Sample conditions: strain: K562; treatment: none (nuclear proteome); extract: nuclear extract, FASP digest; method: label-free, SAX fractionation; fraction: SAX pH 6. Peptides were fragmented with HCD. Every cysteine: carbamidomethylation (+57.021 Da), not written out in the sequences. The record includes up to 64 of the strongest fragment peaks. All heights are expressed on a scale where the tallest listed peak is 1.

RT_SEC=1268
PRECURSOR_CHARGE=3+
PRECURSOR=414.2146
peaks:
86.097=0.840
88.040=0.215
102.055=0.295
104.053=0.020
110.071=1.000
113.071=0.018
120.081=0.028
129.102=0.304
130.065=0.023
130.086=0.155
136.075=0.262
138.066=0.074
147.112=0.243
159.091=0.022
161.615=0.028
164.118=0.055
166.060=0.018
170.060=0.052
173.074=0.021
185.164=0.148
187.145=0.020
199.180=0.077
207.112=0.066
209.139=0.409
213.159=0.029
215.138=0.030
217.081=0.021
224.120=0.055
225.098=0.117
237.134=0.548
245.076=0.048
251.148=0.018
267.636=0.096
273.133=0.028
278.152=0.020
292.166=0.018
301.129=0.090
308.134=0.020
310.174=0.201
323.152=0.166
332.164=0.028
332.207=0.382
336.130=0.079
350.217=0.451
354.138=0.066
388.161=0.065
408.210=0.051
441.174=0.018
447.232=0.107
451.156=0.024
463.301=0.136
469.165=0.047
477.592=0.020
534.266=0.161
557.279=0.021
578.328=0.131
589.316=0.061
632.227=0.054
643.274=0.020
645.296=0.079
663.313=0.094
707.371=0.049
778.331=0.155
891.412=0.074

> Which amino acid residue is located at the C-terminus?
Lysine, K.

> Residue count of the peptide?
10 residues in total.

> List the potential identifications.
HVILDESHYK
Match confidence: 99%
Competing matches: none in contention

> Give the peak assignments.
86.097 (immonium L/I), 88.040 (immonium D), 102.055 (immonium E), 110.071 (immonium H), 129.102 (y1-H2O), 130.086 (y1-NH3), 136.075 (immonium Y), 147.112 (y1), 185.164 (internal VI-CO), 209.139 (a2), 213.159 (internal VI), 217.081 (internal ES), 224.120 (y3^2), 225.098 (internal SH), 237.134 (b2), 245.076 (internal DE), 267.636 (y4^2), 273.133 (internal HY-CO), 292.166 (y2-H2O), 301.129 (internal HY), 310.174 (y2), 323.152 (y5-H2O^2), 332.207 (b3-H2O), 336.130 (internal ESH-H2O), 350.217 (b3), 354.138 (internal ESH), 388.161 (internal SHY), 408.210 (precursor-H2O^3), 447.232 (y3), 463.301 (b4), 469.165 (internal DESH), 534.266 (y4), 578.328 (b5), 645.296 (y5-H2O), 663.313 (y5), 707.371 (b6), 778.331 (y6), 891.412 (y7)

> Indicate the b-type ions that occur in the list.
b2, b3, b4, b5 and b6.

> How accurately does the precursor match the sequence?
Theory gives m/z 414.2155; the error is then -2.3 ppm.

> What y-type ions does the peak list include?
y1, y2, y3, y4, y5, y6 and y7.